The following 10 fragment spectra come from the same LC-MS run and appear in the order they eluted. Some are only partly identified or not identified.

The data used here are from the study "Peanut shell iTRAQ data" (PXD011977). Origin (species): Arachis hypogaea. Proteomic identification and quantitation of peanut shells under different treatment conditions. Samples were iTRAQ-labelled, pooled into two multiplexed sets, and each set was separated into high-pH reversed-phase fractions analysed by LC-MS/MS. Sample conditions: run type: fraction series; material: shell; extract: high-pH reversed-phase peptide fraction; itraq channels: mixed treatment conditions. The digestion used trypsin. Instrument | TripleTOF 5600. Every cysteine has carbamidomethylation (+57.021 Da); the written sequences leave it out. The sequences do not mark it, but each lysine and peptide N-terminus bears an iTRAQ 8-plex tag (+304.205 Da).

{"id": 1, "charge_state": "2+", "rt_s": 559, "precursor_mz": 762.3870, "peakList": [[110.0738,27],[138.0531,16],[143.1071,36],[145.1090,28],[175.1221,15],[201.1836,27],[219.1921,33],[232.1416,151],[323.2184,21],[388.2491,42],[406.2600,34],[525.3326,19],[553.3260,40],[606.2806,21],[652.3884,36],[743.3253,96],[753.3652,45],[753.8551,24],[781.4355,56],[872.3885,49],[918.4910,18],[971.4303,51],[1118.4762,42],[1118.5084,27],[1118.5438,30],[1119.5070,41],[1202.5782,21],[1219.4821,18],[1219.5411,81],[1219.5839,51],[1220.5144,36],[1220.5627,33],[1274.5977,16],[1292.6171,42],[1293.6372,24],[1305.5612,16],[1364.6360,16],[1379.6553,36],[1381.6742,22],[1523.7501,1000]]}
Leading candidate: TFVEHGMADGR (prob. 0.99)
Theoretical neutral mass: 1522.7505 Da
Precursor error: +5.9 ppm
Explained intensity: 70%
Residues the ladder does not order: G6-D9
Fragment ions:
110.07	immonium H
175.12	y1
232.14	y2
406.26	b1
525.33	a2
553.33	b2
652.39	b3
743.33	y7
753.37	prec-H2O++
753.86	prec-NH3++
781.44	b4
918.49	b5
971.43	y9
1118.51	y10
1274.60	b9-H2O
1292.62	b9
1523.75	prec

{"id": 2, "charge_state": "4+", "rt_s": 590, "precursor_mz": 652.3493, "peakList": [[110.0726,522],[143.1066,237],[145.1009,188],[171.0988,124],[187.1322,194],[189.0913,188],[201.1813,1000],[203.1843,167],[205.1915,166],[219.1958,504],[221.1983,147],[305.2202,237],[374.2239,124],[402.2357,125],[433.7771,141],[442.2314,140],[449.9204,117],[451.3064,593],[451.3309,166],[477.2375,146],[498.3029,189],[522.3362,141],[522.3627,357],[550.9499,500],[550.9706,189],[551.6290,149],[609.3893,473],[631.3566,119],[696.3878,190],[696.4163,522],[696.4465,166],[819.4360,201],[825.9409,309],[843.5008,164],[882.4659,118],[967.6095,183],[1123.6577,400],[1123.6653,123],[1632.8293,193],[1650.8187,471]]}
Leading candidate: KEEQHSTSDLFSSAK (prob. 0.99)
Theoretical neutral mass: 2605.4116 Da
Precursor error: -16.7 ppm
Explained intensity: 40%
Residues the ladder does not order: K1-E2, H5-S6, T7-D9, A14-K15
Fragment ions:
110.07	immonium H
433.78	b2++
449.92	b6+++
498.30	b3++
522.36	y2
550.95	b9+++
609.39	y3
696.42	y4
825.94	b9++
843.50	y5
882.47	b10++
967.61	a3
1123.66	b4
1632.83	b9-H2O

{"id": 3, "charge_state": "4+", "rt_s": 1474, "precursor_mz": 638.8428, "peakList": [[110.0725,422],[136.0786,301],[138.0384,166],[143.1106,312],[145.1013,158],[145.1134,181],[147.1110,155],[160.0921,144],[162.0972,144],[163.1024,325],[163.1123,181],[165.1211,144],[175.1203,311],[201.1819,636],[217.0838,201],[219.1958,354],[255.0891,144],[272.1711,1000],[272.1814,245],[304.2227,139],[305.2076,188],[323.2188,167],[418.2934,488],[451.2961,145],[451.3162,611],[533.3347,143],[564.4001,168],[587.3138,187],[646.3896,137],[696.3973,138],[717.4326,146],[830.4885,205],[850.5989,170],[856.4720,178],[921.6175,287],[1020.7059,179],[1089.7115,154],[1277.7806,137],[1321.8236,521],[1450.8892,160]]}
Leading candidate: KLAVSVDEGISEESIDPR (prob. 0.90)
Theoretical neutral mass: 2551.3955 Da
Precursor error: -20.9 ppm
Explained intensity: 31%
Residues the ladder does not order: K1-L2, S5-D7, G9-E13, S14-D16
Fragment ions:
175.12	y1
272.17	y2
587.31	y5
717.43	b8-NH3++
850.60	b2
921.62	b3
1020.71	b4
1089.71	b5-H2O
1321.82	b7
1450.89	b8

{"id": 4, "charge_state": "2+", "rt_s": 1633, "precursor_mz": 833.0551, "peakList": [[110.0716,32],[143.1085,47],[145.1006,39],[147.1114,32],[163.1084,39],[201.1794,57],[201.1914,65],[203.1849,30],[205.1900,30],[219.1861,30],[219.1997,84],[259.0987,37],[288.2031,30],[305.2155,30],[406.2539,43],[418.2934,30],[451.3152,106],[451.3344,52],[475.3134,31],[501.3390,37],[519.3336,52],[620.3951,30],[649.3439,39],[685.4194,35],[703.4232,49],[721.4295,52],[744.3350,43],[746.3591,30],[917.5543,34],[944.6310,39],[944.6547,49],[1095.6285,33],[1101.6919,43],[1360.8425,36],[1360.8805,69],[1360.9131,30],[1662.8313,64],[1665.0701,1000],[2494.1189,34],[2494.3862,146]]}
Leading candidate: TLTTPVALIK (prob. 0.99)
Theoretical neutral mass: 1664.0698 Da
Precursor error: +15.5 ppm
Explained intensity: 54%
Residues the ladder does not order: P5-V6, A7-L8
Fragment ions:
406.25	b1
451.32	y1
501.34	b2-H2O
519.33	b2
620.40	b3
703.42	b4-H2O
721.43	b4
917.55	b6
944.65	y6
1101.69	b8
1665.07	prec

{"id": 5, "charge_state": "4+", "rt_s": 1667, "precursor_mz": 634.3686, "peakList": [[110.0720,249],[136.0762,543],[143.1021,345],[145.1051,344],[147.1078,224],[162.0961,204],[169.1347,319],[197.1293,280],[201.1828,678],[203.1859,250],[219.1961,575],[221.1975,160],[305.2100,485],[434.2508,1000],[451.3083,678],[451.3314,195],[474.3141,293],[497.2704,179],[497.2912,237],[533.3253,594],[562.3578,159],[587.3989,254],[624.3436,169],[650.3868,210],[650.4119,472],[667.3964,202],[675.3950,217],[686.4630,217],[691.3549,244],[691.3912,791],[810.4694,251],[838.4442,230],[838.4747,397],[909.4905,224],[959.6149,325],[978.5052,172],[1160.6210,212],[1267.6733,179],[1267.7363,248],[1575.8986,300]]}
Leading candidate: EVTGFASFKPVIAQK (prob. 0.99)
Theoretical neutral mass: 2533.5036 Da
Precursor error: -23.0 ppm
Explained intensity: 39%
Residues the ladder does not order: T3-G4, S7-K9, P10-I12, A13-K15
Fragment ions:
305.21	tag ion
434.25	b1
533.33	b2
562.36	y2-NH3
650.41	y3
691.39	b4
810.47	a5
838.47	b5
909.49	b6
959.61	y6
978.51	b7-H2O
1575.90	b9

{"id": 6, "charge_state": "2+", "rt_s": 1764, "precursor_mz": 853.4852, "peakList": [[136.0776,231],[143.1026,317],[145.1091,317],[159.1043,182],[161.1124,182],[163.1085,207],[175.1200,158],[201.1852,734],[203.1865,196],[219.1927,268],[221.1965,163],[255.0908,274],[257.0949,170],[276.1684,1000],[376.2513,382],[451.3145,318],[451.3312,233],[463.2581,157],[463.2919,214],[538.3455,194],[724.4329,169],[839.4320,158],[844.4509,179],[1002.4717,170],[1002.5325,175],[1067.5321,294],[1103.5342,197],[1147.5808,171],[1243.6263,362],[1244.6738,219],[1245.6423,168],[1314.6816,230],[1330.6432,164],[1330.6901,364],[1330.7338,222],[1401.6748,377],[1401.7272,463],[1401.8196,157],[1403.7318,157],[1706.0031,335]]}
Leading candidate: ASPLSELEIADTR (prob. 0.90)
Theoretical neutral mass: 1704.9201 Da
Precursor error: +21.0 ppm
Explained intensity: 20%
Residues the ladder does not order: S2-D11
Fragment ions:
175.12	y1
276.17	y2
376.25	b1
844.45	prec-H2O++
1330.69	y12

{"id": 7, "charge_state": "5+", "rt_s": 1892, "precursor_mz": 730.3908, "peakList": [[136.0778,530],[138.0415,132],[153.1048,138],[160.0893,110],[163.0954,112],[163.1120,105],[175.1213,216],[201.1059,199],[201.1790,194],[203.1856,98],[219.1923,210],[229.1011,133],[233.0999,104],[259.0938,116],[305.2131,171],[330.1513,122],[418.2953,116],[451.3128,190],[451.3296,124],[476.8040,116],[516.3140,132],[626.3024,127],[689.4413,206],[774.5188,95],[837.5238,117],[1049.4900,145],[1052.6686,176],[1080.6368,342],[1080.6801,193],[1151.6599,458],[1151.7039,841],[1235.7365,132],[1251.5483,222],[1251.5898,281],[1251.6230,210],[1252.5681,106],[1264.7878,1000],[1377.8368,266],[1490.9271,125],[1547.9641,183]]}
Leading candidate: KTNQALIIGIYDELM(+15.99)TPGQCNM(+15.99)IVER (prob. 0.75) or KTNQALIIGIYDELM(+15.99)TP(+15.99)GQCNMIVER (prob. 0.15)
Positional isomers that this scan does not fully resolve.
Fragment ions (top candidate):
136.08	immonium Y
175.12	y1
305.21	tag ion
476.80	b3++
516.31	y4
689.44	b7++
1052.67	a4
1080.68	b4
1151.70	b5
1264.79	b6
1490.93	b8
1547.96	b9

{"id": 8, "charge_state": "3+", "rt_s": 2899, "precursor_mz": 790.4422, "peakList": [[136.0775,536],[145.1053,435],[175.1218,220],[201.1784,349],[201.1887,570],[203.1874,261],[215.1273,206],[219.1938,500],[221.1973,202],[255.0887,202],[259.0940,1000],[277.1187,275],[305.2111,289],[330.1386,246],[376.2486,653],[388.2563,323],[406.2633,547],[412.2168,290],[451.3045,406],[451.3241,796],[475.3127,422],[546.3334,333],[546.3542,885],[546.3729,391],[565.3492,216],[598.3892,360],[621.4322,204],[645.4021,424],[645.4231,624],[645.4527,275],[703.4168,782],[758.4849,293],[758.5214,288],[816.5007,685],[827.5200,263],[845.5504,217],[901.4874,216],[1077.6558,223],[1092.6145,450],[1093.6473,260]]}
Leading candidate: TPSLIFEYVNSTDFK (prob. 0.99)
Theoretical neutral mass: 2368.2776 Da
Precursor error: +11.5 ppm
Explained intensity: 32%
Residues the ladder does not order: P2-L4, F6-E7, Y8-N10, S11-D13
Fragment ions:
136.08	immonium Y
305.21	tag ion
406.26	b1
451.32	y1
475.31	a2
598.39	y2
703.42	b4
816.50	b5
901.49	y5
1092.61	b7

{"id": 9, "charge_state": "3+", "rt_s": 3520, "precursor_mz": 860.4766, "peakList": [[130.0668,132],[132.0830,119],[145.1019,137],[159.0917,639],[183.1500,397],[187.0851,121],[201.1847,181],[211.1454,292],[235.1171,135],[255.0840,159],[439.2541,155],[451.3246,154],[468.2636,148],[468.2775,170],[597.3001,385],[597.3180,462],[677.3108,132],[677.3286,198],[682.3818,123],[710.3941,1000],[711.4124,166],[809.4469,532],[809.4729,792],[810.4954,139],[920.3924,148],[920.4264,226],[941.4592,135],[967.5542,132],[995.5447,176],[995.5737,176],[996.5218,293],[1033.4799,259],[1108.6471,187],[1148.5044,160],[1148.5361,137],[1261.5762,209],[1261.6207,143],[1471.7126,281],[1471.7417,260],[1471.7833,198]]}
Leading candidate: YELVWIPILDLNEGESTQR (prob. 0.99)
Theoretical neutral mass: 2578.3586 Da
Precursor error: +19.1 ppm
Explained intensity: 56%
Residues the ladder does not order: P7-I8, N12-E13, G14-R19
Fragment ions:
159.09	immonium W
183.15	int(IP-CO)
211.15	int(IP)
439.25	int(PILD)
468.28	b1
597.32	b2
677.33	y6
710.39	b3
809.47	b4
920.39	y8
967.55	a5
995.54	b5
1033.48	y9
1108.65	b6
1148.50	y10
1261.62	y11
1471.74	y13

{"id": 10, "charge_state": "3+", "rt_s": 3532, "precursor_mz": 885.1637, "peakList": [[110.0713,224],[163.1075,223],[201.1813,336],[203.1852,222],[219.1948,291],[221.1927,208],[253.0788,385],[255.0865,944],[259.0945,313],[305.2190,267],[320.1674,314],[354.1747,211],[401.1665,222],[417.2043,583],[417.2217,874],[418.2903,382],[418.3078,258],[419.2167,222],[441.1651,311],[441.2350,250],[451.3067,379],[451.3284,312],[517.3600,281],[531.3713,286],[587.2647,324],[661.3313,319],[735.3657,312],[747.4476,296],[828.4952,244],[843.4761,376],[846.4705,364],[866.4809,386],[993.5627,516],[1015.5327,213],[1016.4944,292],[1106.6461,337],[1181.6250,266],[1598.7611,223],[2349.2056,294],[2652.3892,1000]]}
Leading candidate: ILTDILGLEDHLGDMDFK (prob. 0.60)
Fragment ions:
110.07	immonium H
418.29	b1
531.37	b2
747.45	b4
1016.49	y6